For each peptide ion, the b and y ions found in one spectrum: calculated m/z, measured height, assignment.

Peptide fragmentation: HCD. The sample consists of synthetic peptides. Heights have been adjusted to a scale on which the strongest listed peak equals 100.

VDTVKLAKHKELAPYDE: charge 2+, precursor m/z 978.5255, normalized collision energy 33
> 1433.848 / 45 <b13>
> 1362.810 / 15 <b12>
> 1300.653 / 9 <y11>
> 1229.616 / 8 <y10>
> 1101.521 / 13 <y9>
> 964.462 / 13 <y8>
> 904.999 / 26 <b16++>
> 765.954 / 8 <b14++>
> 727.435 / 14 <b7>
> 717.427 / 21 <b13++>
> 656.398 / 36 <b6>
> 594.241 / 27 <y5>
> 523.203 / 100 <y4>
> 426.151 / 17 <y3>
> 316.150 / 41 <b3>
> 263.087 / 11 <y2>
> 215.103 / 14 <b2>

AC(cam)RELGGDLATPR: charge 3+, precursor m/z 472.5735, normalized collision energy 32
> 972.457 / 5 <b9>
> 859.373 / 92 <b8>
> 786.410 / 14 <y8>
> 744.346 / 12 <b7>
> 729.389 / 4 <y7>
> 687.324 / 4 <b6>
> 672.838 / 16 <y12++>
> 672.367 / 12 <y6>
> 630.303 / 12 <b5>
> 592.823 / 8 <y11++>
> 557.341 / 23 <y5>
> 517.219 / 15 <b4>
> 444.257 / 100 <y4>
> 430.190 / 10 <b8++>
> 388.176 / 8 <b3>
> 373.219 / 44 <y3>
> 272.172 / 19 <y2>
> 175.119 / 21 <y1>

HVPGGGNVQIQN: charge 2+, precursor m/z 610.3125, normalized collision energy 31
> 1087.564 / 9 <b11>
> 983.490 / 10 <y10>
> 959.506 / 54 <b10>
> 846.422 / 100 <b9>
> 718.363 / 31 <b8>
> 619.295 / 66 <b7>
> 505.252 / 7 <b6>
> 480.257 / 6 <b10++>
> 423.714 / 11 <b9++>
> 374.203 / 12 <y3>
> 359.685 / 34 <b8++>
> 310.151 / 9 <b7++>
> 261.119 / 41 <y2>
> 237.135 / 38 <b2>
> 133.061 / 28 <y1>

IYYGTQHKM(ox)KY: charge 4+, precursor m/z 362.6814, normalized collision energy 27
> 850.424 / 1 <y6>
> 722.365 / 8 <y5>
> 586.282 / 58 <y9++>
> 585.307 / 6 <y4>
> 504.750 / 100 <y8++>
> 497.239 / 3 <b4>
> 496.253 / 23 <b8++>
> 476.239 / 9 <y7++>
> 457.212 / 6 <y3>
> 445.545 / 3 <y10+++>
> 425.716 / 3 <y6++>
> 391.190 / 5 <y9+++>
> 361.686 / 3 <y5++>
> 310.176 / 7 <y2>
> 293.157 / 2 <y4++>
> 277.155 / 5 <b2>
> 182.081 / 5 <y1>

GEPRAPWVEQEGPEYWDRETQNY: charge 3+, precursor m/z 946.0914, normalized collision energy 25
> 1557.661 / 25 <y12>
> 1336.628 / 38 <b12>
> 1328.097 / 19 <b22++>
> 1279.607 / 55 <b11>
> 1274.544 / 35 <y9>
> 1271.075 / 100 <b21++>
> 1207.046 / 31 <b20++>
> 1156.522 / 37 <b19++>
> 1150.564 / 29 <b10>
> 1111.480 / 53 <y8>
> 1022.505 / 51 <b9>
> 956.437 / 18 <b16++>
> 925.401 / 42 <y7>
> 893.463 / 82 <b8>
> 863.397 / 35 <b15++>
> 810.374 / 19 <y6>
> 794.394 / 34 <b7>
> 781.865 / 26 <b14++>
> 779.334 / 30 <y12++>
> 750.823 / 58 <y11++>
> 668.818 / 34 <b12++>
> 640.307 / 43 <b11++>
> 575.786 / 31 <b10++>
> 511.756 / 13 <b9++>
> 511.262 / 22 <b5>
> 447.235 / 15 <b8++>
> 424.183 / 21 <y3>
> 296.124 / 57 <y2>
> 284.124 / 15 <b3>
> 187.071 / 19 <b2>
> 182.081 / 24 <y1>

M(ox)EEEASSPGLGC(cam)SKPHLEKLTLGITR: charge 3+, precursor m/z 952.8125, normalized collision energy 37
> 1810.000 / 4 <y16>
> 1592.948 / 5 <y14>
> 1505.916 / 5 <y13>
> 1377.821 / 100 <y12>
> 1280.769 / 11 <y11>
> 1161.634 / 11 <y22++>
> 1143.710 / 20 <y10>
> 1126.115 / 13 <y21++>
> 1082.599 / 15 <y20++>
> 1039.083 / 59 <y19++>
> 1030.625 / 30 <y9>
> 990.557 / 10 <y18++>
> 962.046 / 5 <y17++>
> 905.504 / 19 <y16++>
> 901.583 / 20 <y8>
> 773.488 / 15 <y7>
> 689.414 / 12 <y12++>
> 660.404 / 14 <y6>
> 640.888 / 7 <y11++>
> 606.208 / 5 <b5>
> 559.356 / 8 <y5>
> 535.170 / 13 <b4>
> 446.272 / 15 <y4>
> 406.128 / 33 <b3>
> 277.085 / 36 <b2>
> 276.167 / 5 <y2>
> 175.119 / 16 <y1>

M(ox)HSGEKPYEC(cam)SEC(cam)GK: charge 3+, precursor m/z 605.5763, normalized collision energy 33
> 1129.429 / 80 <y9>
> 1032.376 / 39 <y8>
> 869.313 / 42 <y7>
> 834.343 / 21 <y14++>
> 765.814 / 100 <y13++>
> 740.270 / 53 <y6>
> 722.298 / 35 <y12++>
> 629.266 / 28 <y10++>
> 618.245 / 12 <b10++>
> 580.240 / 19 <y5>
> 565.218 / 35 <y9++>
> 558.198 / 17 <b5>
> 493.208 / 18 <y4>
> 372.134 / 16 <b3>
> 364.165 / 46 <y3>
> 285.102 / 76 <b2>
> 204.134 / 23 <y2>
> 147.113 / 22 <y1>

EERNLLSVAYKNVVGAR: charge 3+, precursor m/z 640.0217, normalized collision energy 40
> 1303.700 / 1 <b11>
> 1175.605 / 7 <b10>
> 1163.653 / 6 <y11>
> 1076.621 / 3 <y10>
> 1012.542 / 25 <b9>
> 977.553 / 25 <y9>
> 941.505 / 17 <b8>
> 906.516 / 29 <y8>
> 842.437 / 40 <b7>
> 755.405 / 15 <b6>
> 743.452 / 41 <y7>
> 709.375 / 4 <b12++>
> 652.354 / 1 <b11++>
> 642.321 / 23 <b5>
> 615.357 / 100 <y6>
> 529.237 / 15 <b4>
> 501.314 / 34 <y5>
> 489.280 / 1 <y9++>
> 453.761 / 2 <y8++>
> 421.722 / 4 <b7++>
> 415.194 / 6 <b3>
> 402.246 / 35 <y4>
> 378.206 / 2 <b6++>
> 372.230 / 9 <y7++>
> 321.664 / 3 <b5++>
> 303.178 / 17 <y3>
> 246.156 / 3 <y2>
> 175.119 / 27 <y1>

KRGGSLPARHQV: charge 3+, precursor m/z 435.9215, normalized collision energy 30
> 707.395 / 100 <y6>
> 610.342 / 28 <y5>
> 599.362 / 59 <b6>
> 594.839 / 22 <b11++>
> 539.305 / 12 <y4>
> 530.810 / 89 <b10++>
> 511.281 / 6 <y10++>
> 486.278 / 16 <b5>
> 462.280 / 48 <b9++>
> 399.246 / 4 <b4>
> 383.204 / 4 <y3>
> 354.201 / 84 <y6++>
> 348.711 / 5 <b7++>
> 300.185 / 30 <b6++>
> 246.145 / 7 <y2>
> 243.643 / 5 <b5++>
> 118.086 / 5 <y1>

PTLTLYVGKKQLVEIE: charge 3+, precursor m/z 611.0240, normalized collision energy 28
> 1305.741 / 2 <y11>
> 1142.678 / 4 <y10>
> 1101.667 / 2 <b10>
> 1043.609 / 8 <y9>
> 986.588 / 2 <y8>
> 867.506 / 43 <y15++>
> 858.493 / 10 <y7>
> 845.477 / 2 <b8>
> 842.506 / 11 <b15++>
> 816.982 / 46 <y14++>
> 788.455 / 12 <b7>
> 785.964 / 62 <b14++>
> 760.440 / 19 <y13++>
> 721.443 / 22 <b13++>
> 709.916 / 5 <y12++>
> 689.387 / 49 <b6>
> 671.908 / 21 <b12++>
> 653.374 / 7 <y11++>
> 615.366 / 10 <b11++>
> 602.340 / 5 <y5>
> 571.843 / 5 <y10++>
> 551.337 / 2 <b10++>
> 526.324 / 35 <b5>
> 522.308 / 3 <y9++>
> 489.255 / 3 <y4>
> 413.239 / 27 <b4>
> 390.187 / 10 <y3>
> 312.192 / 17 <b3>
> 261.145 / 86 <y2>
> 199.108 / 49 <b2>
> 148.060 / 100 <y1>